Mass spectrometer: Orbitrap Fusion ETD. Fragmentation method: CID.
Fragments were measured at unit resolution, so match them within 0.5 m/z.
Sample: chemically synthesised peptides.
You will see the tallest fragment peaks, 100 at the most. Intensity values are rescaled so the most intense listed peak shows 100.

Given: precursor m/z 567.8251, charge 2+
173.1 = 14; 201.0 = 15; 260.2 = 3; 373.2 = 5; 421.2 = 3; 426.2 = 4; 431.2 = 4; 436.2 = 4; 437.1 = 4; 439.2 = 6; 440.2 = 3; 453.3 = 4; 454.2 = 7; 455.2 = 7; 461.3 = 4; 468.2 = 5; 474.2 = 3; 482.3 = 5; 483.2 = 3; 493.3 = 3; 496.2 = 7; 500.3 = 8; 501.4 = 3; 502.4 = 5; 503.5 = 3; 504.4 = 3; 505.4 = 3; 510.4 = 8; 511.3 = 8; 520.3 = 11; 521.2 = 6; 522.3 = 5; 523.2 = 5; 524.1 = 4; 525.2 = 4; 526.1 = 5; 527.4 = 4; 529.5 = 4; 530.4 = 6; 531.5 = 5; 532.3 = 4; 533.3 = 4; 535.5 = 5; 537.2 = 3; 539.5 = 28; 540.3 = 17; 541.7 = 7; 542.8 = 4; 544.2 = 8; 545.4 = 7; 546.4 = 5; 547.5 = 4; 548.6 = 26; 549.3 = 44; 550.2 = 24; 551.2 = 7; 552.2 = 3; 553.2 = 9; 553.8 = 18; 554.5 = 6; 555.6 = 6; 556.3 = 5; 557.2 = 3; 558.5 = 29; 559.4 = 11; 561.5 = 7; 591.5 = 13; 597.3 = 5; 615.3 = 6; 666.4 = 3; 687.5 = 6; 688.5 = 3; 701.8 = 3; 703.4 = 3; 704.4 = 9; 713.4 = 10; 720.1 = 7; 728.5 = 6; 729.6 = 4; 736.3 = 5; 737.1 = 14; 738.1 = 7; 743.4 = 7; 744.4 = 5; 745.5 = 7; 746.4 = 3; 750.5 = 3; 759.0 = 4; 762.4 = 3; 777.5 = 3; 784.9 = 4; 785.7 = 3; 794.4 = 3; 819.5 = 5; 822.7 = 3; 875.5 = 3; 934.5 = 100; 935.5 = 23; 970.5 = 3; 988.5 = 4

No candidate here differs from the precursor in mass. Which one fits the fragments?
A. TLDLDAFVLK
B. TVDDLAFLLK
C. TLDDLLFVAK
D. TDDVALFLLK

Option B. The counts of b and y ions that match are 4 for A, 15 for B, 2 for C and 10 for D.

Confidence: very high
Identified fragments:
y2 260.2
y3 373.2
y4 520.3
y5 591.5
y6 704.4
y7 819.5
y8 934.5
b2 201.0
b5 544.2
b6 615.3
b7 762.4
b8 875.5
b9 988.5
b6-H2O 597.3
b9-H2O 970.5
a2 173.1
y8 iso1 935.5